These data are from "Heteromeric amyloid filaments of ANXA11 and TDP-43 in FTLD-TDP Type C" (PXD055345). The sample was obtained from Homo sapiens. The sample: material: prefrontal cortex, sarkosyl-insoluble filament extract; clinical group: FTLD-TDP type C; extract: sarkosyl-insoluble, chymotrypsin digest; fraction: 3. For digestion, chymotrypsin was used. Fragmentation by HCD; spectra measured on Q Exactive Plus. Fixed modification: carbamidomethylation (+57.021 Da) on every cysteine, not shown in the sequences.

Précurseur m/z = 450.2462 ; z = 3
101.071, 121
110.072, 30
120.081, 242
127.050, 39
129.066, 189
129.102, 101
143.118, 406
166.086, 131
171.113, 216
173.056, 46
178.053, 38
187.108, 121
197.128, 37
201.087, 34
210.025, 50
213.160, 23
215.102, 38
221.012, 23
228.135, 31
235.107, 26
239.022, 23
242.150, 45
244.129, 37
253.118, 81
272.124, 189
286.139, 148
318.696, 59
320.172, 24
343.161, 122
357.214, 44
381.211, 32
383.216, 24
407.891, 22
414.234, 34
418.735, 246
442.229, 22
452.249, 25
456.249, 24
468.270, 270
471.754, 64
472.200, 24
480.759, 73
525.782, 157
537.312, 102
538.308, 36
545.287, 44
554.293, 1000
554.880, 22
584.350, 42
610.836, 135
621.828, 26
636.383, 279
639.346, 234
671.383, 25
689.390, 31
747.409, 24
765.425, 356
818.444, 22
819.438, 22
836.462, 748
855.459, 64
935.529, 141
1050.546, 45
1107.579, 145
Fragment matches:
- a2, 101.071
- F immonium, 120.081
- b2, 129.066
- int. GL-CO, 143.118
- y1, 166.086
- int. GL, 171.113
- int. GD, 173.056
- int. DV-CO, 187.108
- int. AE, 201.087
- int. DV, 215.102
- int. GLG, 228.135
- y2-H2O, 235.107
- b3, 242.150
- y2, 253.118
- int. GDV, 272.124
- int. LGD, 286.139
- y5 2+, 318.696
- int. GLGD, 343.161
- y3, 381.211
- y6 2+, 383.216
- y7 2+, 418.735
- y8 2+, 468.270
- y9 2+, 525.782
- y4, 537.312
- y10-H2O 2+, 545.287
- y10 2+, 554.293
- y11 2+, 610.836
- y5, 636.383
- y12 2+, 639.346
- y6-H2O, 747.409
- y6, 765.425
- y7-NH3, 819.438
- y7, 836.462
- y8, 935.529
- y10, 1107.579
Top hit: AGLGDVAEVRKSF - 0.99
Mods: none
Formula: C59H97N17O19
Precursor error: +1.6 ppm
Share of listed intensity explained: 85%
Backbone bonds with an ion: 12 of 12
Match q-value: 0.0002
Protein's organism: Homo sapiens
Order taken from the database: none